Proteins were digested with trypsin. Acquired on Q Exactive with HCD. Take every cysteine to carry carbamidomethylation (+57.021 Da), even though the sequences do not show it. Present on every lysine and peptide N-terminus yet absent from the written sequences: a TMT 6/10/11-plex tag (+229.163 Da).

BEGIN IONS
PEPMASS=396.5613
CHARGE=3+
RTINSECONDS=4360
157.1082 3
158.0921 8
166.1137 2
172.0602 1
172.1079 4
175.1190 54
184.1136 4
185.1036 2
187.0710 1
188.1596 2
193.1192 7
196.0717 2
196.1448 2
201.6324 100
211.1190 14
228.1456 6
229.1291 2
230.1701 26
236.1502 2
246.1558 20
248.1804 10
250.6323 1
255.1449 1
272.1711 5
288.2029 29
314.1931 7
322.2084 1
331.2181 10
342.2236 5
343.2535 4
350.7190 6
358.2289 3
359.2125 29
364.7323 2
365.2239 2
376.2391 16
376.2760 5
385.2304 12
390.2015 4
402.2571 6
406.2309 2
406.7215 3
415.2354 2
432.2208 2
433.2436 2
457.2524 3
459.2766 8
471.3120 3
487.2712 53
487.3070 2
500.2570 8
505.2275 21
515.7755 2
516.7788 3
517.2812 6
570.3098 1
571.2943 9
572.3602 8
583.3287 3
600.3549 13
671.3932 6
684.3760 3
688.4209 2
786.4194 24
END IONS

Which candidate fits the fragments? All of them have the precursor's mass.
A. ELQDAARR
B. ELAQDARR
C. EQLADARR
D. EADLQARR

It is C, EQLADARR.

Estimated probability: 99%
Fragment ions: 157.1082 [y1-H2O]; 158.0921 [y1-NH3]; 166.1137 [y2^2]; 175.1190 [y1]; 187.0710 [internal-AD]; 193.1192 [y3-NH3^2]; 201.6324 [y3^2]; 228.1456 [internal-AR]; 230.1701 [tag ion]; 250.6323 [y4-NH3^2]; 314.1931 [y2-NH3]; 331.2181 [y2]; 359.2125 [b1]; 385.2304 [y3-NH3]; 402.2571 [y3]; 406.2309 [y7-H2O^2]; 406.7215 [y7-NH3^2]; 415.2354 [y7^2]; 459.2766 [a2]; 487.2712 [b2]; 500.2570 [y4-NH3]; 517.2812 [y4]; 570.3098 [y5-H2O]; 571.2943 [y5-NH3]; 572.3602 [a3]; 583.3287 [b3-NH3]; 600.3549 [b3]; 671.3932 [b4]; 684.3760 [y6-NH3]; 786.4194 [b5]